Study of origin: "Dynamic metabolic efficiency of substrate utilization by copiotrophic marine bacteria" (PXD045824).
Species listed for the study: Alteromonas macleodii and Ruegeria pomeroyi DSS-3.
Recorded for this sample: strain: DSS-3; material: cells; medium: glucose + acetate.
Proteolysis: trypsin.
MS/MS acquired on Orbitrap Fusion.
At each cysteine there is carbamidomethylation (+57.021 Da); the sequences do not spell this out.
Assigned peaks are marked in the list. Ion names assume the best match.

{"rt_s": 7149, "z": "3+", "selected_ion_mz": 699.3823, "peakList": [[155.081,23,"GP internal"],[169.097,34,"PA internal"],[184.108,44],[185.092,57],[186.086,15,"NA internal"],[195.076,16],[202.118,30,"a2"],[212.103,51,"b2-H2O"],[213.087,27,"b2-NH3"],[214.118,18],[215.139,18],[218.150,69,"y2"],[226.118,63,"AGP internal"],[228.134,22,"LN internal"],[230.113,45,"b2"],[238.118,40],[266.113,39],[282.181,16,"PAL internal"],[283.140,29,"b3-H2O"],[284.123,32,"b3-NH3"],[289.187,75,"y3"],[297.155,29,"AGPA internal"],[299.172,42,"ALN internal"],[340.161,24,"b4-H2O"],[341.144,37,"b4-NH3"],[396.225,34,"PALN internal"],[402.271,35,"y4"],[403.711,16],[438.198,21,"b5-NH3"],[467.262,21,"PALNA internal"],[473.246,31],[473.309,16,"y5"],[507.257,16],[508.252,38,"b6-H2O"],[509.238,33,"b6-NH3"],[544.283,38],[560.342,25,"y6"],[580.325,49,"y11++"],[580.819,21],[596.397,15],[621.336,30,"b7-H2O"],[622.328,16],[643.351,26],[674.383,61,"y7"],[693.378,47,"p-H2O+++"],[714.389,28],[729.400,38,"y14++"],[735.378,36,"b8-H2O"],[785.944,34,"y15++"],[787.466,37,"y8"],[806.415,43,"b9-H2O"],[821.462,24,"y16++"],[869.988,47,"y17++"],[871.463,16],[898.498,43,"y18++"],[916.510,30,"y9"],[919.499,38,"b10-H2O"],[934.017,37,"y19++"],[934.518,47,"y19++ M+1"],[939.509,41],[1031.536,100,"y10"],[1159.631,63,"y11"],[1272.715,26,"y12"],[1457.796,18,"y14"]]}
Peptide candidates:
- QTAGPALNALKDEINSALAAK (firm)
Chemical formula: C90H154N26O31 | Calculated mass: 2095.1273 Da | Mass error: -1.1 ppm | Bond coverage: 17 of 20 | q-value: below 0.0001 | Taxon: Ruegeria pomeroyi | Neutral mass: 2095.125 Da
Likely interfering peptide: AAALSILAEMTSPQAVAPNRS, charge 3, m/z 700.03; its peaks: b3 214.118 | y4 473.246 | y5 544.283 | y6 643.351 | y7 714.389